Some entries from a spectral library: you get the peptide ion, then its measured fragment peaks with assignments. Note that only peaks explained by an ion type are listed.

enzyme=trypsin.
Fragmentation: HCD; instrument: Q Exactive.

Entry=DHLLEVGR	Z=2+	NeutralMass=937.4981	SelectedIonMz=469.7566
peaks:
253.093 (1.000) = b2
86.097 (0.797) = imm. L/I
573.336 (0.563) = y5
686.418 (0.542) = y6
72.082 (0.336) = imm. V
175.119 (0.322) = y1
366.177 (0.258) = b3
460.253 (0.211) = y4
225.098 (0.190) = a2
412.243 (0.132) = y7++
110.072 (0.129) = imm. H
331.208 (0.124) = y3
235.083 (0.092) = b2-H2O
84.045 (0.075) = imm. E-H2O
348.165 (0.074) = b3-H2O
END
Confidence in the match: 0.99

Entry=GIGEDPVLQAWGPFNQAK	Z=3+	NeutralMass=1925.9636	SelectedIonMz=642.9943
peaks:
761.393 (1.000) = y7
159.092 (0.657) = imm. W
143.118 (0.621) = a2
704.372 (0.541) = y6
947.471 (0.430) = y8
1018.510 (0.294) = y9
668.324 (0.286) = b7
352.690 (0.217) = y6++
171.113 (0.189) = b2
980.506 (0.178) = b10
242.150 (0.141) = LQ internal
197.128 (0.138) = PV internal
607.319 (0.134) = y5
460.251 (0.128) = y4
781.410 (0.123) = b8
169.133 (0.121) = PV-CO internal
909.464 (0.121) = b9
438.270 (0.115) = PVLQ internal
187.071 (0.105) = GE internal
302.098 (0.099) = GED internal
312.154 (0.091) = DPV internal
472.204 (0.089) = b5
1146.570 (0.087) = y10
329.182 (0.083) = y3-NH3
381.202 (0.079) = y7++
744.364 (0.078) = y7-NH3
1129.542 (0.074) = y10-NH3
1259.651 (0.072) = y11
509.309 (0.066) = PVLQA internal
228.134 (0.064) = b3
147.113 (0.061) = y1
650.312 (0.056) = b7-H2O
END
Confidence in the match: 0.99

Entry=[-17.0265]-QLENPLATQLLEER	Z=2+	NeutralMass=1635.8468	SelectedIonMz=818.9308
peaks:
959.516 (1.000) = y8
888.478 (0.980) = y7
468.208 (0.658) = b4
1169.652 (0.602) = y10
585.330 (0.539) = y10++
565.261 (0.432) = b5
175.119 (0.408) = y1
433.204 (0.354) = y3
244.093 (0.282) = EN internal
197.128 (0.279) = a2
787.436 (0.264) = y6
183.149 (0.264) = PL-CO internal
546.289 (0.254) = y4
659.373 (0.237) = y5
678.347 (0.235) = b6
304.161 (0.215) = y2
225.123 (0.200) = b2
1072.597 (0.193) = y9
282.181 (0.190) = PLA internal
211.143 (0.175) = PL internal
354.166 (0.162) = b3
226.082 (0.161) = EN-H2O internal
END
Confidence in the match: 0.99

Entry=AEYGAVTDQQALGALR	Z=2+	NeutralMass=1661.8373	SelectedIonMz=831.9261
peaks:
1072.574 (1.000) = y10
1171.642 (0.405) = y11
971.528 (0.303) = y9
136.073 (0.278) = imm. Y
416.261 (0.276) = y4
492.206 (0.217) = b5
1299.703 (0.210) = y13
856.500 (0.208) = y8
292.129 (0.203) = YGA internal
201.087 (0.202) = b2
600.383 (0.175) = y6
175.116 (0.135) = y1
529.345 (0.133) = y5
728.442 (0.124) = y7
1242.679 (0.121) = y12
288.203 (0.096) = y2
421.172 (0.096) = b4
464.213 (0.092) = a5
591.277 (0.089) = b6
221.092 (0.088) = YG internal
173.092 (0.086) = a2
731.885 (0.075) = y14++
403.160 (0.072) = b4-H2O
1462.766 (0.072) = y14
563.281 (0.072) = a6
391.198 (0.060) = YGAV internal
364.146 (0.056) = b3
359.239 (0.053) = y3
1055.547 (0.044) = y10-NH3
228.134 (0.041) = GAV internal
END
Confidence in the match: 0.99